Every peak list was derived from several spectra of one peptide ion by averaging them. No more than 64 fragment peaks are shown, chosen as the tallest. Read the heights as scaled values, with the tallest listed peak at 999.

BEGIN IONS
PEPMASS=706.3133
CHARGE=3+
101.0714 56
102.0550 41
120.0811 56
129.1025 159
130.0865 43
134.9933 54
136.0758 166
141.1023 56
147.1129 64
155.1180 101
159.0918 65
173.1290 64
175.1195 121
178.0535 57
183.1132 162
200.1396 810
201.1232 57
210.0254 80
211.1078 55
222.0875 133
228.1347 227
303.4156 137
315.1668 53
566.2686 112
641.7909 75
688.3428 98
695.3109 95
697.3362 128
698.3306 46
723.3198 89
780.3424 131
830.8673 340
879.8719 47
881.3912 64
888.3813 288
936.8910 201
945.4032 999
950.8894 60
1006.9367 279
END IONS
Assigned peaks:
- 102.0550: immonium E
- 136.0758: immonium Y
- 159.0918: immonium W
- 175.1195: y1
- 200.1396: a2
- 211.1078: b2-NH3
- 228.1347: b2
- 566.2686: y4
- 641.7909: y9 2+
- 695.3109: y5
- 723.3198: y10 2+
- 780.3424: y11 2+
- 830.8673: y12 2+
- 879.8719: y13-NH3 2+
- 881.3912: y6
- 888.3813: y13 2+
- 936.8910: y14-NH3 2+
- 945.4032: y14 2+
Plausible peptides:
#1 NLNDTNYNRMWEYNNR - 99%
Modified residues: none
Chemical formula: C89H129N29O30S
Theoretical neutral mass: 2115.9181 Da
Source protein: Putative acyl-CoA thioester hydrolase YbhC (ybhC, P46130)
Residues: 400-415
Protein's organism: Escherichia coli

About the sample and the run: Origin (species): Escherichia coli. Fragmentation was done with HCD.